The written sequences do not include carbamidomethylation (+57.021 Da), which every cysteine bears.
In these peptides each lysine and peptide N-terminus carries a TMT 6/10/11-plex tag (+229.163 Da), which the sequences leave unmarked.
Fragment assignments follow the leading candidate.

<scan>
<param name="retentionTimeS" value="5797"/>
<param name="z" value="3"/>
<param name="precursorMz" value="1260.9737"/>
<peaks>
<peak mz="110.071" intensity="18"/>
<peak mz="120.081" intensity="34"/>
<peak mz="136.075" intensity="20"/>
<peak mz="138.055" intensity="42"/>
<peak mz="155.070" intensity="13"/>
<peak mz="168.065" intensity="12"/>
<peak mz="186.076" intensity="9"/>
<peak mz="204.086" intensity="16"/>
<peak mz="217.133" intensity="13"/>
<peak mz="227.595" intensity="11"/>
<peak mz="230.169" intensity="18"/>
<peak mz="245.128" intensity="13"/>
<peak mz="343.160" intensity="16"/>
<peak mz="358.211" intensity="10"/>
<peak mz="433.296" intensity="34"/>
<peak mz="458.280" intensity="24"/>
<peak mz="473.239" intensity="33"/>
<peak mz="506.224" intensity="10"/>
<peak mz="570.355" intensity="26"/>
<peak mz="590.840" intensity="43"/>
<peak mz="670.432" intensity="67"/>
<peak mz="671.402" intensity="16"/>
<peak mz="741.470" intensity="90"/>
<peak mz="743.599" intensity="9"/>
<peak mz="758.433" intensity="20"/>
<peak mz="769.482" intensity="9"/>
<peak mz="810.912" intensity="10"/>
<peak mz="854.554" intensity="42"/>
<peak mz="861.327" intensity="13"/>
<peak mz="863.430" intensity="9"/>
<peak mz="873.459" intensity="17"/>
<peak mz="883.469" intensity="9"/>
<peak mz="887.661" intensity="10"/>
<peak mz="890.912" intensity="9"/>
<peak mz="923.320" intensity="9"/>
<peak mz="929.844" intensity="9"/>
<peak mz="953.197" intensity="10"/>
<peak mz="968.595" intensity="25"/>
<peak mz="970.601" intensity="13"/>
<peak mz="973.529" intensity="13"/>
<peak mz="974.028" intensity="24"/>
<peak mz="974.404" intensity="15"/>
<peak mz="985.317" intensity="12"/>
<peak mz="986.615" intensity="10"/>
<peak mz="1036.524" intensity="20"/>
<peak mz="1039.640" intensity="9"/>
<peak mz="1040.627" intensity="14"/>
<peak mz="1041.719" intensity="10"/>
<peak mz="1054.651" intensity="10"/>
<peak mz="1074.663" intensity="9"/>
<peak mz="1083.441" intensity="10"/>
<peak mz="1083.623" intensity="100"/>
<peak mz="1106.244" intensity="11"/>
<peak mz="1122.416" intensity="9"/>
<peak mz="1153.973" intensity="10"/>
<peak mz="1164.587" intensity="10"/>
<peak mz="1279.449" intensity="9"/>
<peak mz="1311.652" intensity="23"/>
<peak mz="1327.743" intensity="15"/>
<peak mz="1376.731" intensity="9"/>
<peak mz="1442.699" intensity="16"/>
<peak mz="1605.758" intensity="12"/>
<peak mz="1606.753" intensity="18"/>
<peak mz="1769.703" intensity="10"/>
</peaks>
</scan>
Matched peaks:
- b8, 1083.623
- b5, 741.470
- b4, 670.432
- b6, 854.554
- y2, 433.296
- imm(F), 120.081
- DPFI internal, 473.239
- y3, 570.355
- b7, 968.595
- b2, 458.280
- y9, 1311.652
- imm(Y), 136.075
- y7, 1036.524
- y5, 758.433
- y11 iso1, 1606.753
- intact tag, 230.169
- imm(H), 110.071
- y6, 873.459
- y4, 671.402
- IND internal, 343.160
- y10, 1442.699
- b10, 1327.743
- PF internal, 245.128
- PF-CO internal, 217.133
- y11, 1605.758
- DLNY internal, 506.224
- y8, 1164.587
- PFI internal, 358.211
Match: VEIVAINDPFIDLNYMVYMFQYDSTHGK 0.99
Modifications: only the fixed ones; Molecular formula: C169[13C]8H264N36[15N]2O49S2; Share of listed intensity explained: 63%; Bonds covered: 17 of 27; Stretches of unproven order: V1-E2, I3-V4, P9-F10, I11-V17, G27-K28

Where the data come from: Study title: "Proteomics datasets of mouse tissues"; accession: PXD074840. The analysed material came from Mus musculus. Experimental condition: strain: C57BL/6N; sex: male and female mixed in TMT set. Protein cleavage by trypsin. Instrument used: Orbitrap Exploris 240. Fragmentation used: HCD.